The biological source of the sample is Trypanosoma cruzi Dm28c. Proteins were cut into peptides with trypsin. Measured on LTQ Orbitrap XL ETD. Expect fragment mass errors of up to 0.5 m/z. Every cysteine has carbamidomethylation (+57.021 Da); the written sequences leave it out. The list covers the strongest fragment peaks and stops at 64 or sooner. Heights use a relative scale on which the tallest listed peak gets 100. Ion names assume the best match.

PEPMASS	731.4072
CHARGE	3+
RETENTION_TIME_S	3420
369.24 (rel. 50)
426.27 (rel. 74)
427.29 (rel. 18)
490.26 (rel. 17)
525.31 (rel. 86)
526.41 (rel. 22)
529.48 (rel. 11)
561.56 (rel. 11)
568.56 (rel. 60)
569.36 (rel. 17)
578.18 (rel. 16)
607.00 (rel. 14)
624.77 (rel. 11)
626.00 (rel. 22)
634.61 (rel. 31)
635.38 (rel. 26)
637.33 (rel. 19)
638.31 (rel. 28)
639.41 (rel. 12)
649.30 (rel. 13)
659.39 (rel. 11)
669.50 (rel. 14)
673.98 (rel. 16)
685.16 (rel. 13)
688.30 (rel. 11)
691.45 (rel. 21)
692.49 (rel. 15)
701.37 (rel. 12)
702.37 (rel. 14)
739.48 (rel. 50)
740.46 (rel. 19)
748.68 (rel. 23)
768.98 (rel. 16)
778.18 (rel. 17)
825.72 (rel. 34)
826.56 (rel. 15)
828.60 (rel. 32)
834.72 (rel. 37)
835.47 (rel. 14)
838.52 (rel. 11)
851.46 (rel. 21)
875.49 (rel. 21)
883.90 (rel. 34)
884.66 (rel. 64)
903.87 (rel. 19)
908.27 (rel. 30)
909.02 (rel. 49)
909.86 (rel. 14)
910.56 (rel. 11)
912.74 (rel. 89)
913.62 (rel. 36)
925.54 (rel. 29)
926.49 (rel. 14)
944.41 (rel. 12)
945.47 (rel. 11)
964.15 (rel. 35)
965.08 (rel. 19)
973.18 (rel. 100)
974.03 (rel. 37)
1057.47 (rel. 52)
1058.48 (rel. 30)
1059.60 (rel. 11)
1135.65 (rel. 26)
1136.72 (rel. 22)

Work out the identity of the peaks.
y3 at 369.24 | y4 at 426.27 | y4 isotope at 427.29 | y5 at 525.31 | y5 isotope at 526.41 | b9^2 at 529.48 | y11^2 at 568.56 | b11^2 at 634.61 | y6 at 638.31 | y6 isotope at 639.41 | b6-18 at 701.37 | y7 at 739.48 | y7 isotope at 740.46 | b14-18^2 at 768.98 | b14^2 at 778.18 | b15^2 at 834.72 | y8 at 838.52 | b16^2 at 883.90 | b17^2 at 912.74 | y9 at 925.54 | y9 isotope at 926.49 | b8 at 944.41 | b9 at 1057.47 | b9 isotope at 1058.48 | y11 at 1135.65 | y11 isotope at 1136.72

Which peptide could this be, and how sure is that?
FKADQEPQIPISVTIVGPPR
Match probability: 0.99